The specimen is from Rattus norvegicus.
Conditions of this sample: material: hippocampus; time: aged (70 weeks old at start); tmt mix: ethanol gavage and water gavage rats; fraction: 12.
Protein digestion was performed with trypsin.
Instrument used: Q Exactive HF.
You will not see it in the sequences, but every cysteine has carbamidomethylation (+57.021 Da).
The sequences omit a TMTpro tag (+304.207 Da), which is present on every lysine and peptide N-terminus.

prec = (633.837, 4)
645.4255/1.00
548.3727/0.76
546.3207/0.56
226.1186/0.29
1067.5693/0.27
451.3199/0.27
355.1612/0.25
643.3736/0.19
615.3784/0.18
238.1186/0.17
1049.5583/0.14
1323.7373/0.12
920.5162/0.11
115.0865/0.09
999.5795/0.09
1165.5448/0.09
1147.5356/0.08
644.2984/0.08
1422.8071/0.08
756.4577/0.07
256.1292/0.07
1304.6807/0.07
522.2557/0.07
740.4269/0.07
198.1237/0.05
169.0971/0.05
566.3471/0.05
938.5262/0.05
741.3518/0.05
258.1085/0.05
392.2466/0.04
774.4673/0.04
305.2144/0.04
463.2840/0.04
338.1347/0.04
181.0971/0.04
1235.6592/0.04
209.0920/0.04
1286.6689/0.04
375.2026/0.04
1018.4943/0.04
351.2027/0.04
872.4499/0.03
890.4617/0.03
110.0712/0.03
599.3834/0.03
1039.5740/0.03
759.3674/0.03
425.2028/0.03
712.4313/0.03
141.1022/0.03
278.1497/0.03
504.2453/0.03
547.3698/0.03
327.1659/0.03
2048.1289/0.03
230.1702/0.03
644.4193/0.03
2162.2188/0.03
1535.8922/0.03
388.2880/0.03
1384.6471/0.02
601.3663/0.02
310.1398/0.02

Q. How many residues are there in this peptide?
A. 18 residues.

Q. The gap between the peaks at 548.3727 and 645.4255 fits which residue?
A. Observed 97.0528, residue mass 97.0528, matched to proline (P).

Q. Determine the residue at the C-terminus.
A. The residue is lysine (K).

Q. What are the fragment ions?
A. 451.3199 -> y1, 548.3727 -> y2, 645.4255 -> y3, 774.4673 -> y4, 999.5795 -> y6, 392.2466 -> b1, 463.2840 -> b2, 644.2984 -> b3, 741.3518 -> b4, 1165.5448 -> b8, 756.4577 -> y4-H2O, 546.3207 -> b3-H3PO4, 643.3736 -> b4-H3PO4, 740.4269 -> b5-H3PO4, 938.5262 -> b7-H3PO4, 1018.4943 -> b7-H2O, 1067.5693 -> b8-H3PO4, 1147.5356 -> b8-H2O, 1235.6592 -> b10-H3PO4, 141.1022 -> int PA-CO, 169.0971 -> int PA, 198.1237 -> int PQ-CO, 226.1186 -> int PQ, 238.1186 -> int PAS-H2O, 256.1292 -> int PAS, 258.1085 -> int QE, 355.1612 -> int PQE, 425.2028 -> int PPTE, 522.2557 -> int PPPTE, 305.2144 -> cleaved tag

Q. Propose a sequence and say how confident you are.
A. SAT[+79.9663]PPPTEPASLPQEPPK (0.99)

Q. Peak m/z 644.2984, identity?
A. The ion b3 accounts for m/z 644.2984: the first 3 residues (SAT), charge 1+.

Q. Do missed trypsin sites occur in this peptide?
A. Missed cleavages: none.

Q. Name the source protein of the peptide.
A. G3BP stress granule assembly factor 2 (G3bp2, A0ABK0L449), residues 242 to 259.